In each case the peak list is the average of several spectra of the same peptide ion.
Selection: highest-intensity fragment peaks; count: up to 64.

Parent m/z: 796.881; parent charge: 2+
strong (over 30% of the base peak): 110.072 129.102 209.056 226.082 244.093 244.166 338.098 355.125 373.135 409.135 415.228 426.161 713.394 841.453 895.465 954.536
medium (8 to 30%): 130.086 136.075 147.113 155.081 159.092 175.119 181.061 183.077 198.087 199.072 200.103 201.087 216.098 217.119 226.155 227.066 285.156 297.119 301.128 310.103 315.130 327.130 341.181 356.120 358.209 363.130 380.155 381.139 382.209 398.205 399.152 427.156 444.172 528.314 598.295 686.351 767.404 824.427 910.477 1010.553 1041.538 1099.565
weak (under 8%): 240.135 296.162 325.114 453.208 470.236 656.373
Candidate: ENEAY[+31.9898]LQGQLGNPK
Conf.: high
Calculated monoisotopic mass: 1591.7478 Da | Share of listed intensity explained: 64% | Backbone bonds with an ion: 12 of 13
Ion assignments: 129.102 y1-H2O; 130.086 y1-NH3; 136.075 immonium Y; 147.113 y1; 183.077 int. EA-H2O; 201.087 int. EA; 216.098 a2; 226.082 b2-H2O; 226.155 y2-H2O; 227.066 b2-NH3; 244.093 b2; 244.166 y2; 285.156 int. LGN; 297.119 int. NEA-H2O; 315.130 int. NEA; 341.181 y3-NH3; 355.125 b3-H2O; 358.209 y3; 373.135 b3; 382.209 int. LGNP; 398.205 y4-NH3; 415.228 y4; 426.161 b4-H2O; 444.172 b4; 528.314 y5; 656.373 y6; 713.394 y7; 824.427 y8-NH3; 841.453 y8; 954.536 y9

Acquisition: Taxonomy: Escherichia coli. Fragmentation method: HCD.